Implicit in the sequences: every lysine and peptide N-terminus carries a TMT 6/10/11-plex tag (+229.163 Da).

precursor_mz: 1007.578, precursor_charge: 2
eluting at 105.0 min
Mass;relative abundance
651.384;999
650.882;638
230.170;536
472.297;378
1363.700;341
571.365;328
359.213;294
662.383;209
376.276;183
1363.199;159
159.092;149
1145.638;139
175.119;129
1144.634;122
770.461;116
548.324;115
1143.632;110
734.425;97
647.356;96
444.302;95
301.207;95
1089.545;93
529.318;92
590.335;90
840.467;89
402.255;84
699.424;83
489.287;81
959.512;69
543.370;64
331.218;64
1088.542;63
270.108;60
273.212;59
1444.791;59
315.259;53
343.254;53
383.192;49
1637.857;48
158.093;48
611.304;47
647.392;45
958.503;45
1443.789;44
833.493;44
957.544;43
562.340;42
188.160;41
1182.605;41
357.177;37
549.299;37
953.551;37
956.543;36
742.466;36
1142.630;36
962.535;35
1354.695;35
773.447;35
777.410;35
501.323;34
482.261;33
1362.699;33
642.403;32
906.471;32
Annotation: 230.17 (tag ion), 472.30 (b2), 571.37 (b3), 359.21 (b1), 376.28 (y1), 548.32 (y3), 734.43 (y5), 444.30 (a2), 840.47 (b6), 543.37 (a3), 331.22 (a1), 270.11 (internal PGD), 1444.79 (y12 13C), 383.19 (internal PGDL), 611.30 (internal PGDLVE), 647.39 (y4), 1443.79 (y12), 833.49 (y6), 953.55 (b7), 962.54 (y7), 482.26 (internal PGDLV)
Plausible peptides:
* EIVPGDLVEVSVGDK, probability 99%
Modifications: only the fixed ones
Cleavages seen: 11 of 14
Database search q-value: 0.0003
Protein's organism: Drosophila melanogaster
Order not fixed by the main ion series: P4-D6, G13-D14

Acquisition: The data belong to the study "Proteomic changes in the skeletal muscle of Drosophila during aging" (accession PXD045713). Species: Drosophila melanogaster. Experimental condition: run type: fraction series; strain: w1118; material: thorax (skeletal muscle), male; mixed conditions: age 1 week and 8 weeks; fraction: 12. The proteins were cleaved with trypsin. The spectra come from Orbitrap Fusion, and fragmentation was by HCD.